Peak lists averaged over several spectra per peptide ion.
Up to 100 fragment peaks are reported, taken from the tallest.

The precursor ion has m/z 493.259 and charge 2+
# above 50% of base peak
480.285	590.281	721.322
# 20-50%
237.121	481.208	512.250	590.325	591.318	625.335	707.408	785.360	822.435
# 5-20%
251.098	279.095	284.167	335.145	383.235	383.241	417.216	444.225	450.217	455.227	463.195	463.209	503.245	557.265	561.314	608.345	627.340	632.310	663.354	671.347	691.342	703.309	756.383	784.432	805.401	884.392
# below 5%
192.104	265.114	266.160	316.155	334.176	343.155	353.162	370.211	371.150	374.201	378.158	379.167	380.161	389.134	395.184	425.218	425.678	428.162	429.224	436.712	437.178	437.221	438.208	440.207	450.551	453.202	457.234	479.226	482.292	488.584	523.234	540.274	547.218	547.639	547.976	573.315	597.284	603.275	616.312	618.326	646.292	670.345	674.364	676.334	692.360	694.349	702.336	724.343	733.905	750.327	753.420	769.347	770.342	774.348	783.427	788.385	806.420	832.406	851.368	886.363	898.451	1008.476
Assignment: YDVQPVHK (prob. 0.99)
PTMs: none; Elemental formula: C45H68N12O13; Share of listed intensity explained: 28%; Order taken from the database: H7-K8
Peak identities: 284.167 = y2 | 383.241 = y3 | 480.285 = y4 | 608.345 = y5 | 707.408 = y6 | 822.435 = y7 | 279.095 = b2 | 378.158 = b3 | 603.275 = b5 | 702.336 = b6 | 266.160 = y2-H2O | 591.318 = y5-NH3 | 805.401 = y7-NH3 | 251.098 = a2 | 343.155 = internal DVQ | 440.207 = internal DVQP

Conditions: The sample under study is from Zea mays. Fragmentation method: CID.